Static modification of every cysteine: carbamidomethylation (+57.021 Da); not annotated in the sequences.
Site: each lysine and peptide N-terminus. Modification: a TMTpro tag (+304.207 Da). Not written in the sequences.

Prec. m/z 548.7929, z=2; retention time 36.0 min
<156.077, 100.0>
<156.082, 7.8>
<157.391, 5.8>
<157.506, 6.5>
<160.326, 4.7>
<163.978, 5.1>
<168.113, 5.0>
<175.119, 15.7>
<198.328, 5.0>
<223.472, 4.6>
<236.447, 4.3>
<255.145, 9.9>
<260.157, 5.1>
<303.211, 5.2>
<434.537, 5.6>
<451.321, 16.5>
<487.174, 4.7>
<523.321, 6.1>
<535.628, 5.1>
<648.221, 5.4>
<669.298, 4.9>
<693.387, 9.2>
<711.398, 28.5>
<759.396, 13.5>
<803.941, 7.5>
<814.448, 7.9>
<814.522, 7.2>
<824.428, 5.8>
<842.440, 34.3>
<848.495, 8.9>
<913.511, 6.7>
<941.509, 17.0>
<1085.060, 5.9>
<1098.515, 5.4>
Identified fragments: y(1) +H (156.077), y(2) +V (255.145), b(2) +FA (523.321), b(4) +ST (711.398), b(5) +M (842.440), b(6) +V (941.509), b(4)-H2O (693.387), b(5)-H2O (824.428), a(5) (814.448), a(6) (913.511)
Proposed peptide: FASTMVH - 95%
PTMs: only the fixed ones
Molecular formula: C43[13C]7H78N10[15N]2O13S
Calculated mass: 1095.5708 Da
Cleavages seen: 4 of 6
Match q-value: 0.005
Protein match: Protein VAC14 homolog (Vac14, Q80WQ2)
Location: 581-587
Termini: one end was not made by the enzyme
Order taken from the database: F1-A2, S3-T4

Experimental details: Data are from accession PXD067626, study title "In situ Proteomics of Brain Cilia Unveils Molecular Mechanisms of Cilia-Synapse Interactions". The sample was obtained from Mus musculus. Sample conditions: extract: streptavidin-enriched biotinylated proteins; fraction: fraction 7. Peptides were generated by digestion with trypsin. The spectra were recorded with HCD fragmentation.